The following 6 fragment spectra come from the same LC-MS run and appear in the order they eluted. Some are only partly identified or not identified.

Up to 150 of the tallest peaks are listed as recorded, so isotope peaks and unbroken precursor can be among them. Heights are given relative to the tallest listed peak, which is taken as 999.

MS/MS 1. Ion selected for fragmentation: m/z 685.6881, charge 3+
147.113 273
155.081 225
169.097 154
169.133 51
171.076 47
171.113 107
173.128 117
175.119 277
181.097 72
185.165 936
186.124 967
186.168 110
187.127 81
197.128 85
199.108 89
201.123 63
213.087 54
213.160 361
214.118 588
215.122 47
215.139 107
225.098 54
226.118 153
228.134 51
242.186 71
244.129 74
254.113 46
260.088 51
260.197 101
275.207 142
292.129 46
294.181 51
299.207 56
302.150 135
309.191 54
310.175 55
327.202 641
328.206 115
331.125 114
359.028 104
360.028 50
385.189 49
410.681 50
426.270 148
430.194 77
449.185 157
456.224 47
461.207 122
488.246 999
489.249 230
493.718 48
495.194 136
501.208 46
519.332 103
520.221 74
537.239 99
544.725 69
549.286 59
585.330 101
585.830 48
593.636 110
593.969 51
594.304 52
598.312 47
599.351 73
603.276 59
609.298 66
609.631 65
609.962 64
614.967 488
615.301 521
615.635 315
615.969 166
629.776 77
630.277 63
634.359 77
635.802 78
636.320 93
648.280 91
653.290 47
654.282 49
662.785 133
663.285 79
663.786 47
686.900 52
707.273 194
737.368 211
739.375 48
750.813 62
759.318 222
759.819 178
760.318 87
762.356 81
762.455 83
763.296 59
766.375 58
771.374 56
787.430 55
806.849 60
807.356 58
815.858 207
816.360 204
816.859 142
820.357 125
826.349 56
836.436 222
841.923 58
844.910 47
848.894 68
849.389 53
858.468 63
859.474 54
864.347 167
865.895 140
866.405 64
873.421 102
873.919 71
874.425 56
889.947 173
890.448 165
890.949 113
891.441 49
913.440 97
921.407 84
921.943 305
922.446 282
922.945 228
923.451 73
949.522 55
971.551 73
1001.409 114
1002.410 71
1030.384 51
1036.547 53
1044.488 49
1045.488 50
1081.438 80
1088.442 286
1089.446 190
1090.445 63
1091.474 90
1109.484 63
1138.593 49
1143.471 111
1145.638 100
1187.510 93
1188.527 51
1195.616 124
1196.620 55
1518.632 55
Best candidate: VIPGFM[Oxidation]AQGGGFDKDMLKK
ID confidence: confident
Alternatives: nothing close
Peak assignments: 147.11 y(1), 185.17 a(2), 186.17 a(2) iso1, 213.16 b(2), 275.21 y(2), 519.33 y(4), 598.31 y(11)²⁺, 614.97 y(17)³⁺, 615.30 y(17)³⁺ iso1, 615.64 y(17)³⁺ iso2, 615.97 y(17)³⁺ iso3, 634.36 y(5), 739.38 y(14)-CH4SO²⁺, 762.46 y(6), 771.37 y(14)²⁺, 844.91 y(15)²⁺, 873.42 y(16)²⁺, 873.92 y(16)²⁺ iso1, 874.43 y(16)²⁺ iso2, 889.95 y(17)-CH4SO²⁺, 890.45 y(17)-CH4SO²⁺ iso1, 890.95 y(17)-CH4SO²⁺ iso2, 913.44 y(17)-NH3²⁺, 921.94 y(17)²⁺, 922.45 y(17)²⁺ iso1, 922.95 y(17)²⁺ iso2, 923.45 y(17)²⁺ iso3, 1138.59 y(10), 1195.62 y(11), 1196.62 y(11) iso1
Likely co-fragmented peptide: NVLVIGSDAVSHTC[Carbamidomethyl]DPTDR (3+, m/z 686.00): 175.12 y(1), 214.12 b(2), 327.20 b(3), 426.27 b(4), 488.25 y(4), 603.28 y(5), 864.35 y(7), 1001.41 y(8), 1088.44 y(9), 1187.51 y(10)

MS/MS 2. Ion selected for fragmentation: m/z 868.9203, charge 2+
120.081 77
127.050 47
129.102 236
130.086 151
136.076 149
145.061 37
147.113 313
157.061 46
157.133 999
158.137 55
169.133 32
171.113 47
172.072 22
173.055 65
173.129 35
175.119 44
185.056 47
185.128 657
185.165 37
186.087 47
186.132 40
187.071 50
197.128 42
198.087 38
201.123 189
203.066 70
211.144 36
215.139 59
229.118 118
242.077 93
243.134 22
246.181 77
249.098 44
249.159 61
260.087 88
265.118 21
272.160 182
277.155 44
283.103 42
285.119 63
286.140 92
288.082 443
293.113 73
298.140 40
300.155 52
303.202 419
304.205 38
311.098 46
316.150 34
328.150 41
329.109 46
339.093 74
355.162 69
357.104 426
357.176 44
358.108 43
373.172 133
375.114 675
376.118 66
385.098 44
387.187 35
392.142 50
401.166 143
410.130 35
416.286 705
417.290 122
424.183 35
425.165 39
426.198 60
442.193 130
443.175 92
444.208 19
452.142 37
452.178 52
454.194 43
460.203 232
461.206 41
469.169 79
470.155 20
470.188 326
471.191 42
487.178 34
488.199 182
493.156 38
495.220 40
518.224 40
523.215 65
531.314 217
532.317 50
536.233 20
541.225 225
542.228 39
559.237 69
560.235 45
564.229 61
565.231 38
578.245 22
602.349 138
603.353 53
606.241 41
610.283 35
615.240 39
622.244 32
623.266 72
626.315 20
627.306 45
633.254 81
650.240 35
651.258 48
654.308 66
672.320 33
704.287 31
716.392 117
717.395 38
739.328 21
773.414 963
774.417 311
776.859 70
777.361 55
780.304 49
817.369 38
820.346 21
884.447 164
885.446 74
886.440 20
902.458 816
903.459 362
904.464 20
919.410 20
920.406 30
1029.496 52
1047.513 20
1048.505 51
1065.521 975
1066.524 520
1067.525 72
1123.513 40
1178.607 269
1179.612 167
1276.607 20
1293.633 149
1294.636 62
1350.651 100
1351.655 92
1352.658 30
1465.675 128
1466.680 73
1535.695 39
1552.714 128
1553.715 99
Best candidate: no confident match

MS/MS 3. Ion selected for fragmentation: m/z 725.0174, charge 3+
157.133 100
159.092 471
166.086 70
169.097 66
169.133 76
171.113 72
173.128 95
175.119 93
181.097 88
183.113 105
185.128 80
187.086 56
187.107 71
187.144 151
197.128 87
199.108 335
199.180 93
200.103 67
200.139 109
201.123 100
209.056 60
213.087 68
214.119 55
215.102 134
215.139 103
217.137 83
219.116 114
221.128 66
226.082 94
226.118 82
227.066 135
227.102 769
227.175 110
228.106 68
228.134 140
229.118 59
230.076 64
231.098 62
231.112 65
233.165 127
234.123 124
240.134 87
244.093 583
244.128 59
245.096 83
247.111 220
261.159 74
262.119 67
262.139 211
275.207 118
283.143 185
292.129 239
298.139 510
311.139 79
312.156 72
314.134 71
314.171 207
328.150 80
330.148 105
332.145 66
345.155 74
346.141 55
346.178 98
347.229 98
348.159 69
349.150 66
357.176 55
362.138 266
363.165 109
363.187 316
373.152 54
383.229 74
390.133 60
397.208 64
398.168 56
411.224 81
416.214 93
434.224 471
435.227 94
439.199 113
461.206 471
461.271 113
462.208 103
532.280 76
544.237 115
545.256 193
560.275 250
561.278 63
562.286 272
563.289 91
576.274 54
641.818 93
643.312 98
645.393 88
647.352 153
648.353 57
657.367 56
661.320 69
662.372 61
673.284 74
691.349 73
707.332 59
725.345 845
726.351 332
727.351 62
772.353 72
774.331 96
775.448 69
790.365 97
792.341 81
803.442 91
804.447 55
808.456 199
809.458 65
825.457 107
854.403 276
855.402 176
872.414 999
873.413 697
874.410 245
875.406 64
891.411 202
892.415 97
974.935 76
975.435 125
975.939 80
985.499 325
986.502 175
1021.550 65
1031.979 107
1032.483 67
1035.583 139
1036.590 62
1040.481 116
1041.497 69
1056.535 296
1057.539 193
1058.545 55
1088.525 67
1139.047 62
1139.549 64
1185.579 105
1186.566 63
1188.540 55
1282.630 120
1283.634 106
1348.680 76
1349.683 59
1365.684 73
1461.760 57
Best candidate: VDVM[Oxidation]VTETPEALFYQATDK
ID confidence: confident
Alternatives: nothing close
Peak assignments: 187.11 a(2), 215.10 b(2), 244.13 y(2)-H2O, 262.14 y(2), 298.14 int PEA, 314.13 int TET-H2O, 314.17 b(3), 328.15 int ETP, 330.15 int M[Oxidation]VT-H2O, 332.15 int TET, 346.18 int VM[Oxidation]V, 348.16 int M[Oxidation]VT, 362.14 int DVM[Oxidation], 363.17 int YQA, 363.19 y(3), 397.21 b(4)-CH4SO, 411.22 int PEAL, 416.21 y(4)-H2O, 434.22 y(4), 435.23 y(4) iso1, 439.20 int FYQ, 461.21 b(4), 462.21 b(4) iso1, 532.28 a(5), 545.26 y(5)-NH3, 560.28 b(5), 561.28 b(5) iso1, 562.29 y(5), 563.29 y(5) iso1, 641.82 y(11)²⁺, 643.31 b(6)-H2O, 661.32 b(6), 707.33 y(6)-H2O, 772.35 b(7)-H2O, 790.37 b(7), 854.40 y(7)-H2O, 855.40 y(7)-H2O iso1, 872.41 y(7), 873.41 y(7) iso1, 874.41 y(7) iso2, 875.41 y(7) iso3, 891.41 b(8), 892.42 b(8) iso1, 985.50 y(8), 986.50 y(8) iso1, 1056.54 y(9), 1057.54 y(9) iso1, 1058.55 y(9) iso2, 1185.58 y(10), 1188.54 b(11), 1282.63 y(11), 1283.63 y(11) iso1
Likely co-fragmented peptide: KAEQYAYWVNLYNAITVK (3+, m/z 725.38): 200.14 b(2), 347.23 y(3), 645.39 y(6), 808.46 y(7), 1035.58 y(9), 1040.48 b(8), 1139.55 b(9)

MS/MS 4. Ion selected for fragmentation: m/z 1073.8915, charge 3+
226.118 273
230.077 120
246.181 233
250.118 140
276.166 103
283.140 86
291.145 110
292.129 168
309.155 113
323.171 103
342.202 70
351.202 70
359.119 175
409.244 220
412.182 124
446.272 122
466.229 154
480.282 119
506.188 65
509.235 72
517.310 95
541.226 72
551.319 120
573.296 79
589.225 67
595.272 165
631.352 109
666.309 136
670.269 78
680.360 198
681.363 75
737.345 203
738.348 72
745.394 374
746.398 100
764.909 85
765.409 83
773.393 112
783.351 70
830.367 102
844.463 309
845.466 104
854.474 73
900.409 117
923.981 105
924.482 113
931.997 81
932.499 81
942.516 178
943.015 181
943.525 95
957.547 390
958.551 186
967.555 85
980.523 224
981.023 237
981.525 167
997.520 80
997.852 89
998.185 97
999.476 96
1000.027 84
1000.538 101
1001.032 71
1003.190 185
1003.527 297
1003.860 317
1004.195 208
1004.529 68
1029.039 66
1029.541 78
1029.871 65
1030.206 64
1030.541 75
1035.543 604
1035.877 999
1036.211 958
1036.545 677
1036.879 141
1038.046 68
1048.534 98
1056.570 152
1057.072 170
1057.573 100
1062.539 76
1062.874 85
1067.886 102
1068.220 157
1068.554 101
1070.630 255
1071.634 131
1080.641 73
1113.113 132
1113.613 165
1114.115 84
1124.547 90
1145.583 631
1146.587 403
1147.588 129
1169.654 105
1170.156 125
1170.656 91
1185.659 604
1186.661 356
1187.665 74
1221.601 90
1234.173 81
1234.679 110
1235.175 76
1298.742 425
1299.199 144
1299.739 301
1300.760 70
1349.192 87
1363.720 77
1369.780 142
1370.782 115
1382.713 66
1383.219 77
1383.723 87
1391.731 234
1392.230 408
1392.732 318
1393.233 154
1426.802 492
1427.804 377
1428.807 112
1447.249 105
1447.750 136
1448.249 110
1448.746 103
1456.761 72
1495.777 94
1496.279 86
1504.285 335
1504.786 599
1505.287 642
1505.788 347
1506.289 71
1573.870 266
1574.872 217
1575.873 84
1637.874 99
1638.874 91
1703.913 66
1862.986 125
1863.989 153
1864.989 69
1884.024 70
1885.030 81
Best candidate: none found
Seems to contain ions of: TINDEFGAIDILVNNAGITR (2+, m/z 1073.56): 276.17 y(2), 446.27 y(4), 517.31 y(5), 631.35 y(6), 745.39 y(7), 844.46 y(8), 957.55 y(9), 1070.63 y(10), 1185.66 y(11), 1298.74 y(12), 1369.78 y(13), 1426.80 y(14), 1573.87 y(15)

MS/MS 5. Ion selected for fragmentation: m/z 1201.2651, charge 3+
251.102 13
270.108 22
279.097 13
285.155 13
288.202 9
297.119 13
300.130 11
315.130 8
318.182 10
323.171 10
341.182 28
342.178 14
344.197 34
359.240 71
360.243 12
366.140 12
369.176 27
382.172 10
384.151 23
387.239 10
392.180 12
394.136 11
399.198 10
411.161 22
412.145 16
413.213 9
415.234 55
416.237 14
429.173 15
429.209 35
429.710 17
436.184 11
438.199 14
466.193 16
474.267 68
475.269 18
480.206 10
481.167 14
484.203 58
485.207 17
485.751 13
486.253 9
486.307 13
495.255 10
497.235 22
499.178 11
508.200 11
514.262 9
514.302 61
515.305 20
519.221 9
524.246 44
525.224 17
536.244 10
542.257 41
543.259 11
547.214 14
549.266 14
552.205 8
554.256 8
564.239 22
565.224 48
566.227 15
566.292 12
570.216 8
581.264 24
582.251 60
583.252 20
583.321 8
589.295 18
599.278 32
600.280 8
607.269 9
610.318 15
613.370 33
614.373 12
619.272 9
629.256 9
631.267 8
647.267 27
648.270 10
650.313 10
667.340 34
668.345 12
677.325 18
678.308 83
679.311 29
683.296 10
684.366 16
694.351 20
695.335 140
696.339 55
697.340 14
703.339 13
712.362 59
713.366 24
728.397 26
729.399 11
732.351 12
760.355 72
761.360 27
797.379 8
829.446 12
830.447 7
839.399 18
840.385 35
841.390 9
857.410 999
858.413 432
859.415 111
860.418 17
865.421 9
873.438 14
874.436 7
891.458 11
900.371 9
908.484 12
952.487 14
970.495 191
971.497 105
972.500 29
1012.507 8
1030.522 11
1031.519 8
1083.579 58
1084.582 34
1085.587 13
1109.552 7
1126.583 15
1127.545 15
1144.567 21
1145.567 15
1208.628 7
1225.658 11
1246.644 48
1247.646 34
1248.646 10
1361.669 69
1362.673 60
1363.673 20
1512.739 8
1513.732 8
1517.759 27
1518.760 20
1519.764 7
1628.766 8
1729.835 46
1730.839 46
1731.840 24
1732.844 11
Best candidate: none found

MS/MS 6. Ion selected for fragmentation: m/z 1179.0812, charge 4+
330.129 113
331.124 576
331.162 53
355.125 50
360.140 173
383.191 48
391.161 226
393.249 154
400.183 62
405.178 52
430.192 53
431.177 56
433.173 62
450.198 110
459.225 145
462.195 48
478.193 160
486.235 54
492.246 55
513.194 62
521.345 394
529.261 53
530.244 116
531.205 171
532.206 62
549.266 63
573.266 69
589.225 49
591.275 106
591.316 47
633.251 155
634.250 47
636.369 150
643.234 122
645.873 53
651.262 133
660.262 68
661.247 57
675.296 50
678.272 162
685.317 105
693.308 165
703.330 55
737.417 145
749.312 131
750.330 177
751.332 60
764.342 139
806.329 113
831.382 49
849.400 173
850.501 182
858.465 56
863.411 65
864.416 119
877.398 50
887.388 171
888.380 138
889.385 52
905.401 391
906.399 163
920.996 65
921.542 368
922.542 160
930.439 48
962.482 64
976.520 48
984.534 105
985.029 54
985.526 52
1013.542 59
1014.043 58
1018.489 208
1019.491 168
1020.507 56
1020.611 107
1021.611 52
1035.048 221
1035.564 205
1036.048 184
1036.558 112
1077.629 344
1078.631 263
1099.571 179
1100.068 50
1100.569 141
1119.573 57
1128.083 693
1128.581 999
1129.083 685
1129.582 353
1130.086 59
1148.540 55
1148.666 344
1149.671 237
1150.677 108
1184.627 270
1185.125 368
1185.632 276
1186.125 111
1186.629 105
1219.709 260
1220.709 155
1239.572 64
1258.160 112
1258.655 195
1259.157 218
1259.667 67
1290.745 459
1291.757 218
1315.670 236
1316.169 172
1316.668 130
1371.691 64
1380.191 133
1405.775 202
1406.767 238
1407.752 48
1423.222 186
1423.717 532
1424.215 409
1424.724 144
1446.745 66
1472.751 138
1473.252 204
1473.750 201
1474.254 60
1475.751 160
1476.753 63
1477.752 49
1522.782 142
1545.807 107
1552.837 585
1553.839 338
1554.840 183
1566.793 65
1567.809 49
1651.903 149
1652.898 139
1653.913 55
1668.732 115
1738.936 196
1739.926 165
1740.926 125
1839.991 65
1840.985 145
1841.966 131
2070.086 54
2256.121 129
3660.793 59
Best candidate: no peptide assigned

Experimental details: Species sampled: Aliivibrio salmonicida LFI1238. The sample: strain: LFI1238; medium: minimal medium with 1% beta-chitin as sole carbon source; time: mid-exponential phase. The digesting enzyme was trypsin. Instrument: Q Exactive (fragmentation by HCD).